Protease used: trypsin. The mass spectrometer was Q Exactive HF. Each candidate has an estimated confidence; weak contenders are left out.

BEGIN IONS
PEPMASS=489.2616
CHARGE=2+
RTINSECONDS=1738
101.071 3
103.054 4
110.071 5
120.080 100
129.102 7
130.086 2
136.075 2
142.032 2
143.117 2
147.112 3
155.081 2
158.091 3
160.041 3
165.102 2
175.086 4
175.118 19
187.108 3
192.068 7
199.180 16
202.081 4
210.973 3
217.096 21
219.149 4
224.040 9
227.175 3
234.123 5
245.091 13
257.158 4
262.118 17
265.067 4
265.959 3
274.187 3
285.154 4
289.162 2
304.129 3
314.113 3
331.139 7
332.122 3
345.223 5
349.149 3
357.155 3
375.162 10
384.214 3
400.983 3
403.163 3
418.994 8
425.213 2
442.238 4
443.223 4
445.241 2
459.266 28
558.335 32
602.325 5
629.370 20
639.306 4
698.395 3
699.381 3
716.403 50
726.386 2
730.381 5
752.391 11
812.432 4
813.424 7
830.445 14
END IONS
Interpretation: FNSAVNAVR [very strong, 99%]
Theoretical neutral mass: 976.5090 Da
Bonds covered: 8 of 8
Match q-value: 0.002
Peptide ends: one end was not made by the enzyme
Order not fixed by the main ion series: none
Assigned peaks: [(120.080, "Imm-F"), (158.091, "y1-NH3"), (175.118, "y1"), (202.081, "int(NS)"), (234.123, "a2"), (245.091, "b2-NH3"), (257.158, "y2-NH3"), (262.118, "b2"), (274.187, "y2"), (285.154, "int(AVN)"), (331.139, "b3-H2O"), (332.122, "b3-NH3"), (345.223, "y3"), (349.149, "b3"), (403.163, "b4-NH3"), (442.238, "y4-NH3"), (459.266, "y4"), (558.335, "y5"), (629.370, "y6"), (698.395, "y7-H2O"), (699.381, "y7-NH3"), (716.403, "y7"), (812.432, "y8-H2O"), (813.424, "y8-NH3"), (830.445, "y8")]